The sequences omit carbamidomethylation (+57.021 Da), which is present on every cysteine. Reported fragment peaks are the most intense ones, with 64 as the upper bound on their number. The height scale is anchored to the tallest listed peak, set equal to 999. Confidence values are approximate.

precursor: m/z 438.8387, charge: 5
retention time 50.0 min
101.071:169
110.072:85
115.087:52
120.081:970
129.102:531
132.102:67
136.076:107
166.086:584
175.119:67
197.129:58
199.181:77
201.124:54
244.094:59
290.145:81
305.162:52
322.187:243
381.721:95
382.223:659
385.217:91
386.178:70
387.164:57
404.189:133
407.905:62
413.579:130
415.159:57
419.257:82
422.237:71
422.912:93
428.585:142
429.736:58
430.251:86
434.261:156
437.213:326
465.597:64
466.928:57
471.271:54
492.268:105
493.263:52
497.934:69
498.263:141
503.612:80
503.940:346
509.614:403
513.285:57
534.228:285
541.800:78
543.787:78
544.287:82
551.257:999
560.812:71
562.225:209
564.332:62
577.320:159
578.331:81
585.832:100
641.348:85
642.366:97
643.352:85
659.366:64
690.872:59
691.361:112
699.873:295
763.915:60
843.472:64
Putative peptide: KSIRTQEKAQLQDLNDRF, confident
PTMs: none; Calculated mass: 2189.1553 Da; Intensity explained: 48%; Organism: Homo sapiens; Order not shown by the fragments: K1-E7, K8-Q10
Peak labels: 101.071 Q immonium | 120.081 F immonium | 166.086 y1 | 201.124 int SI | 244.094 int QD | 305.162 y2-17 | 322.187 y2 | 386.178 int NDR | 422.237 b7^2+ | 428.585 b11^3+ | 437.213 y3 | 471.271 b12^3+ | 509.614 b13^3+ | 513.285 b9-17^2+ | 534.228 y4-17 | 551.257 y4 | 577.320 b10-17^2+ | 585.832 b10^2+ | 763.915 b13^2+ | 843.472 b7

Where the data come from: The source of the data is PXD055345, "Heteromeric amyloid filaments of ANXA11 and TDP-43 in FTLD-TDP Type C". Source organism: Homo sapiens. Experimental condition: material: prefrontal cortex, sarkosyl-insoluble filament extract; clinical group: FTLD-TDP type C; extract: sarkosyl-insoluble, chymotrypsin digest; fraction: 4. Proteins were digested with chymotrypsin. MS2 spectra: HCD, acquired on Q Exactive Plus.